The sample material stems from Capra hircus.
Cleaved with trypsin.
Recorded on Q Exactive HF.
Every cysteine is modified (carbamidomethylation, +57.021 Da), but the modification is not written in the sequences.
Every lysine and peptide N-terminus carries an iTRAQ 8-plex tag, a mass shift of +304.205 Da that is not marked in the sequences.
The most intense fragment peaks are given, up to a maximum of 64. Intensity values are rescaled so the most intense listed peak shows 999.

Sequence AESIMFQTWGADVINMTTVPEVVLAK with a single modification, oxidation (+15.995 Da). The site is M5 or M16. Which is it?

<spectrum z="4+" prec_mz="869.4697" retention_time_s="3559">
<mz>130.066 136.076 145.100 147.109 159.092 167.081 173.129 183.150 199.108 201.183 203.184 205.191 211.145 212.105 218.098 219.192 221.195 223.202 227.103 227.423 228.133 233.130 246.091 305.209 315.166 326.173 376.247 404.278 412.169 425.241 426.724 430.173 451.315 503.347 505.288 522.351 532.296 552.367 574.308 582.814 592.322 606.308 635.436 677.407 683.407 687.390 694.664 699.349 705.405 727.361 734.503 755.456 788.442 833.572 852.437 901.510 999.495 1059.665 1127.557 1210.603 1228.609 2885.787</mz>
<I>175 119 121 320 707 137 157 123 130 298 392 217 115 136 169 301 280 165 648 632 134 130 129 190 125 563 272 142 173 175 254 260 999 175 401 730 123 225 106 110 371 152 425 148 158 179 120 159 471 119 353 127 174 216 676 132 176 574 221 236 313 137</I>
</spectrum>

The signal assigned to b(5) at 852.437, b(7) at 1127.557 and b(8) at 1228.609 is compatible with M5 and not with M16. The peptide is AESIM(+15.99)FQTWGADVINMTTVPEVVLAK; the site is M5.

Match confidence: 0.99
Fragment matches:
- imm. W, 159.092
- int PE-CO, 199.108
- int PE, 227.103
- int IN, 228.133
- int NM, 246.091
- tag ion, 305.209
- b(1), 376.247
- y(1), 451.315
- b(2), 505.288
- y(2), 522.351
- b(3)-H2O, 574.308
- b(3), 592.322
- y(3), 635.436
- a(4), 677.407
- b(4)-H2O, 687.390
- b(4), 705.405
- y(4), 734.503
- b(5)-CH4SO, 788.442
- y(5), 833.572
- b(5), 852.437
- y(7), 1059.665
- b(7), 1127.557
- b(8)-H2O, 1210.603
- b(8), 1228.609